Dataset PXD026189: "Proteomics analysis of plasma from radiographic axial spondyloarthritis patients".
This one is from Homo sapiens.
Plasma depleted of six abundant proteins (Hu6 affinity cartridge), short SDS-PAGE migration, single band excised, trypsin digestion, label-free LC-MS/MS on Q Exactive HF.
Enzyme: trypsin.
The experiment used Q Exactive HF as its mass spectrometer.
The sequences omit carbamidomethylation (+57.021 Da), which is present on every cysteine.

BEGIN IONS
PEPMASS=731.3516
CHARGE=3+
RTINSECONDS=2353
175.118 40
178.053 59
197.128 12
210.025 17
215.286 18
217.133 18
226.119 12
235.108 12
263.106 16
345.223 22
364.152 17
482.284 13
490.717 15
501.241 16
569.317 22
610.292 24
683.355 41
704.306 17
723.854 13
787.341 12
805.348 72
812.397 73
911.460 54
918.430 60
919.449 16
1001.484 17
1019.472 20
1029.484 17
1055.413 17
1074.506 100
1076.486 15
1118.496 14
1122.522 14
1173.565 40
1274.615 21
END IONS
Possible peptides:
#1 M(+15.99)RPSTDTITVM(+31.99)VENSHGLR - moderate
#2 MRP(+15.99)STDTITVM(+31.99)VENSHGLR - very low
The fragments leave the site open.
Precursor neutral mass: 2191.033 Da
Identified fragments (top candidate): 175.118 = y1, 235.108 = internal VM(+31.99)-CO, 263.106 = internal VM(+31.99), 345.223 = y3, 364.152 = internal TVM(+31.99), 482.284 = y4, 501.241 = b9-H2O 2+, 569.317 = y5, 683.355 = y6, 704.306 = b6, 787.341 = b7-H2O, 805.348 = b7, 812.397 = y7, 911.460 = y8, 918.430 = b8, 1001.484 = b9-H2O, 1019.472 = b9, 1074.506 = y9, 1173.565 = y10, 1274.615 = y11